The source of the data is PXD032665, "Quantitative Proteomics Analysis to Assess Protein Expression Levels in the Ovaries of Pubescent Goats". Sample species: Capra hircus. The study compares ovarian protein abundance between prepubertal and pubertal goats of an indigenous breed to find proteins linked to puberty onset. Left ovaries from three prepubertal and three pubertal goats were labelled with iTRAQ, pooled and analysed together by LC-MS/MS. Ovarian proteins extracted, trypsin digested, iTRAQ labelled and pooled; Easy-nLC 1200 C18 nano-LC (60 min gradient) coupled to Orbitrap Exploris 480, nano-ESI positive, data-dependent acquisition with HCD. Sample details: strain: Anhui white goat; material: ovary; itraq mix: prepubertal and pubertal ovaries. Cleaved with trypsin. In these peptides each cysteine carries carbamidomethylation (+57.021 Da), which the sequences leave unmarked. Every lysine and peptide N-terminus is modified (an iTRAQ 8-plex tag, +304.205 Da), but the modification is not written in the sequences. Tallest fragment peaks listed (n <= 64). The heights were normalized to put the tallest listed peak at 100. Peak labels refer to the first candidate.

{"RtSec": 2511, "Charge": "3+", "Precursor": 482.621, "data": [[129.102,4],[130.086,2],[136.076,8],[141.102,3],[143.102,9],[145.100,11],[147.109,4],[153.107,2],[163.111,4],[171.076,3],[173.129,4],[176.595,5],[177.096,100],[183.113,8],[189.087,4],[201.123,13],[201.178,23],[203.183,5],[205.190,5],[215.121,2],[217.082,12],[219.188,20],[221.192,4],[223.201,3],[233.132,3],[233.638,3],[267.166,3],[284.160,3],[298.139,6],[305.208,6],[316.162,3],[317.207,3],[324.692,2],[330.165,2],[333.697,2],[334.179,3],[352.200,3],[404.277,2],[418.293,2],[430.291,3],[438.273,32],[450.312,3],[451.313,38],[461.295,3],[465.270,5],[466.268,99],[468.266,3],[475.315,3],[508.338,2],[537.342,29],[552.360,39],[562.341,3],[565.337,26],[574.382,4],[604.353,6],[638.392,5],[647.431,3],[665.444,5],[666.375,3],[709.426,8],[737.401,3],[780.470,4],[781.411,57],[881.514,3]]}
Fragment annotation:
451.313,y1 +K
552.360,y2 +T
665.444,y3 +L
881.514,y5 +ES
565.337,b2 +M(ox)I
781.411,b4 +ES
647.431,y3-H2O
537.342,a2
666.375,a3
330.165,int(IES)
305.208,tag ion
Shortlist:
1) M(ox)IESLTK [high]
Elemental formula: C49[13C]14H112N14[15N]2O19S
Calculated mass: 1444.8421 Da
Share of listed intensity explained: 30%
Cleavages seen: 4 of 6
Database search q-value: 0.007
From protein: RuvB-like helicase (RUVBL2, A0A8C2XW35)
Location: 178-184
Species: Capra hircus
Neutral mass: 1444.841 Da
Order not fixed by the main ion series: M1-I2, E3-S4